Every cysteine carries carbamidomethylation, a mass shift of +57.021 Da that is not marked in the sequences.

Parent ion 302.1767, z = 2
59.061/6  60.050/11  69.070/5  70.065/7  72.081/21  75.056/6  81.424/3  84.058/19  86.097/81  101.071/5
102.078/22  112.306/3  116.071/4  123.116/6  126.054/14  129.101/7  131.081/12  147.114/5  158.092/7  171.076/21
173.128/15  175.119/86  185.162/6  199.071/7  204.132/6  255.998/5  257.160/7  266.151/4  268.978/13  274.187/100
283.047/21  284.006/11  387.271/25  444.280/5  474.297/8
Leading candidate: unknown

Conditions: Species listed for the study: Streptococcus pneumoniae TIGR4 and Streptococcus pneumoniae D39. The proteins had been digested by trypsin. Instrument | Q Exactive HF.